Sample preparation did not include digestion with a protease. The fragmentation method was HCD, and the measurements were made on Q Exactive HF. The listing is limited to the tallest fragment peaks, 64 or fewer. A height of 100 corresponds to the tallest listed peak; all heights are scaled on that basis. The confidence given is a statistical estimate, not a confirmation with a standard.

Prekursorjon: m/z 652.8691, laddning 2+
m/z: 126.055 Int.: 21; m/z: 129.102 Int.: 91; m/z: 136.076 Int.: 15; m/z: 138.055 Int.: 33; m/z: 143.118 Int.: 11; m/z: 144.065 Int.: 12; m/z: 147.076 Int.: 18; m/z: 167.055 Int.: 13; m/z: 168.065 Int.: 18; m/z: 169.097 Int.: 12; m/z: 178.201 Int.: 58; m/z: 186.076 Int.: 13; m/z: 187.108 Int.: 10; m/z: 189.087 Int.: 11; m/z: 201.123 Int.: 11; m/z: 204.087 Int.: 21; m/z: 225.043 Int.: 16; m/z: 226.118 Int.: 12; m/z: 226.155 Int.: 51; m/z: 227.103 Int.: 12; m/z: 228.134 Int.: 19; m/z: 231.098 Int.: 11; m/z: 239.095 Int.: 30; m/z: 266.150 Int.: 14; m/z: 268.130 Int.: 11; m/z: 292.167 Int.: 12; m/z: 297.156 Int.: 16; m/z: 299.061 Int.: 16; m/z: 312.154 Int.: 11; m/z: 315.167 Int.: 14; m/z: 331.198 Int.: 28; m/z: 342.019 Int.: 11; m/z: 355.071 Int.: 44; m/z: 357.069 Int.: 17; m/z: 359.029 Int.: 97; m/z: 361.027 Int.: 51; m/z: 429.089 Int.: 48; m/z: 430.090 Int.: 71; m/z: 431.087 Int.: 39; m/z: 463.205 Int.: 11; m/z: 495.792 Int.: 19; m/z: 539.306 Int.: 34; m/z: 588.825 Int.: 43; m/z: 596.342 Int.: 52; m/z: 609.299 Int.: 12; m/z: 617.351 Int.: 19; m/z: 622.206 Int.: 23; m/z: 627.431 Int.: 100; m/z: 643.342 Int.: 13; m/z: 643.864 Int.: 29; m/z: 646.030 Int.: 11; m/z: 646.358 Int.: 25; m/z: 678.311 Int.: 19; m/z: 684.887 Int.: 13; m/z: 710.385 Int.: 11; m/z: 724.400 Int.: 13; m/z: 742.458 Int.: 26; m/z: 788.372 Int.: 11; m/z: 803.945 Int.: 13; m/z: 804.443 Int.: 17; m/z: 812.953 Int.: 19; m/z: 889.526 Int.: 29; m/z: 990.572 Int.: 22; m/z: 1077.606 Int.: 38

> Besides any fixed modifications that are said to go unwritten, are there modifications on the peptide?
The answer is no.

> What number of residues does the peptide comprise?
The peptide is 12 residues long.

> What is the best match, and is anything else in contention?
AGVSTFDPVKRK - confident, 99%

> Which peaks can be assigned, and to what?
129.102: y1-H2O | 228.134: b3 | 297.156: b4-H2O | 312.154: internal DPV | 315.167: b4 | 495.792: y8(2+) | 539.306: y9(2+) | 617.351: y11(2+) | 627.431: y5 | 643.864: p-H2O(2+) | 678.311: b7 | 742.458: y6 | 889.526: y7 | 990.572: y8 | 1077.606: y9
Looks chimeric with: ESIQKGVKFVQNPPAPKS, charge 3, m/z 652.03; its peaks: 331.198: y3 | 596.342: y6 | 643.342: b6 | 710.385: y7